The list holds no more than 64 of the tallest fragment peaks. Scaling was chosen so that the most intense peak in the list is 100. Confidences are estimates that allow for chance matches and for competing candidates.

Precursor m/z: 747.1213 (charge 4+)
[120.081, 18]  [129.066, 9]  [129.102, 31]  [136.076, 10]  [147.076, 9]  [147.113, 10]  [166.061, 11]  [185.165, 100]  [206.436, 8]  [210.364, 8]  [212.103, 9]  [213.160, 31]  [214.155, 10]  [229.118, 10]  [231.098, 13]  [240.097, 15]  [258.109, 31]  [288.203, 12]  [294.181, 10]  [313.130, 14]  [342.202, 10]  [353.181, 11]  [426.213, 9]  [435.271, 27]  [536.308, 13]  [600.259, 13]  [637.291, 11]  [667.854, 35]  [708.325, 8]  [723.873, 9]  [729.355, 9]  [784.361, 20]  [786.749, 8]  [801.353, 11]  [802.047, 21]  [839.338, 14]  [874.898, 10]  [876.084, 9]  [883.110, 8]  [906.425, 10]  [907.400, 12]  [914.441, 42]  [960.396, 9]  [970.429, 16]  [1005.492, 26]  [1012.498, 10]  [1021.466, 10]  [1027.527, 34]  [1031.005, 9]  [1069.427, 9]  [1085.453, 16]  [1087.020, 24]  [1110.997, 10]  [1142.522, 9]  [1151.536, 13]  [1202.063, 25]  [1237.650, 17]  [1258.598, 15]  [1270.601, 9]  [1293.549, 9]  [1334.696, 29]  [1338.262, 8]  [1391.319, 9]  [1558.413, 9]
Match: LVEQLTEYSTDKDEPPKDVFDELFK
Reliability: confident, 99%
Modified residues: none
Theoretical neutral mass: 2984.4543 Da
Precursor error: +0.6 ppm
Intensity explained: 53%
Cleavages seen: 13 of 24
Neutral mass: 2984.456 Da
Order not shown by the fragments: L1-V2, S9-E14, P16-K17, D18-D21, E22-L23
Explained peaks:
[120.081, 18](imm(F))  [129.066, 9](unassigned)  [129.102, 31](y1-H2O)  [136.076, 10](imm(Y))  [147.076, 9](unassigned)  [147.113, 10](y1)  [166.061, 11](unassigned)  [185.165, 100](a2)  [206.436, 8](unassigned)  [210.364, 8](unassigned)  [212.103, 9](unassigned)  [213.160, 31](b2)  [214.155, 10](unassigned)  [229.118, 10](int VE)  [231.098, 13](int TE)  [240.097, 15](int EQ-H2O)  [258.109, 31](int EQ)  [288.203, 12](unassigned)  [294.181, 10](y2)  [313.130, 14](unassigned)  [342.202, 10](b3)  [353.181, 11](unassigned)  [426.213, 9](unassigned)  [435.271, 27](unassigned)  [536.308, 13](y4)  [600.259, 13](unassigned)  [637.291, 11](unassigned)  [667.854, 35](y11(2+))  [708.325, 8](unassigned)  [723.873, 9](unassigned)  [729.355, 9](unassigned)  [784.361, 20](unassigned)  [786.749, 8](unassigned)  [801.353, 11](unassigned)  [802.047, 21](unassigned)  [839.338, 14](unassigned)  [874.898, 10](unassigned)  [876.084, 9](unassigned)  [883.110, 8](unassigned)  [906.425, 10](unassigned)  [907.400, 12](unassigned)  [914.441, 42](b16-H2O(2+))  [960.396, 9](unassigned)  [970.429, 16](unassigned)  [1005.492, 26](y17(2+))  [1012.498, 10](y8)  [1021.466, 10](unassigned)  [1027.527, 34](unassigned)  [1031.005, 9](unassigned)  [1069.427, 9](unassigned)  [1085.453, 16](unassigned)  [1087.020, 24](y18(2+))  [1110.997, 10](unassigned)  [1142.522, 9](unassigned)  [1151.536, 13](y19(2+))  [1202.063, 25](y20(2+))  [1237.650, 17](y10)  [1258.598, 15](y21(2+))  [1270.601, 9](unassigned)  [1293.549, 9](unassigned)  [1334.696, 29](y11)  [1338.262, 8](unassigned)  [1391.319, 9](unassigned)  [1558.413, 9](unassigned)

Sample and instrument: The sample material stems from Homo sapiens. Sample conditions: clinical group: histologically normal; time: adult; material: natural killer cells; extract: basic reversed-phase peptide fractionation; method: basic reversed-phase fractionation, LTQ Orbitrap Elite; fraction: 02. The protein sample was treated with trypsin for digestion. Ions fragmented via HCD.